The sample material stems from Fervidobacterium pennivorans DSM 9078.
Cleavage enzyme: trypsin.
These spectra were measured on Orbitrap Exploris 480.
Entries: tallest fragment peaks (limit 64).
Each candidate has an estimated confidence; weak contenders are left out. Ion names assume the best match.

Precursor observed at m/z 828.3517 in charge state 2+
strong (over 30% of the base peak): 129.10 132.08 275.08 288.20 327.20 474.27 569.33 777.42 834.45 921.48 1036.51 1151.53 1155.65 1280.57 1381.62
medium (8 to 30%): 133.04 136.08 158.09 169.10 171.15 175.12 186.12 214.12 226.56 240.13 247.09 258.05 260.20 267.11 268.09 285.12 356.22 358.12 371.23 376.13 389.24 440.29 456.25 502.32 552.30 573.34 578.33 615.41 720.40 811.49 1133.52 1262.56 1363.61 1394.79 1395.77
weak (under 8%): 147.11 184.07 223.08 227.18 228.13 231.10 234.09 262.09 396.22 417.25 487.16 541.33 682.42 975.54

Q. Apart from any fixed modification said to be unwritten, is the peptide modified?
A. Yes, specifically carbamidomethylation on C2.

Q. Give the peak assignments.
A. 1381.62 y13, 275.08 b2, 921.48 y9, 1151.53 y11, 1280.57 y12, 474.27 y4, 834.45 y8, 1036.51 y10, 288.20 y2, 777.42 y7, 573.34 y5, 175.12 y1, 247.09 a2, 1262.56 y12-H2O, 258.05 b2-NH3, 720.40 y6, 358.12 b3-H2O, 1363.61 y13-H2O, 376.13 b3, 133.04 imm C(cam), 1133.52 y11-H2O, 158.09 y1-NH3, 417.25 y3, 231.10 int(TE), 262.09 int(C[+57.0215]T), 487.16 b4-H2O, 234.09 int(C[+57.0215]T-CO)

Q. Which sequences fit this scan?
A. NC[+57.0215]TEDDSGGFVGELR
Confidence: very strong
Other candidates: none found

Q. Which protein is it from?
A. Exopolyphosphatase-like enzyme (Ferpe_0786, H9UBL0), residues 237 to 251.

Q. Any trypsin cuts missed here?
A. Count: 0.

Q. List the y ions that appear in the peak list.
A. y1, y2, y3, y4, y5, y6, y7, y8, y9, y10, y11, y12 and y13.

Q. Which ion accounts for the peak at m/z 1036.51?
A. Identity of m/z 1036.51: y10 - the last 10 residues (DSGGFVGELR), charge 1+.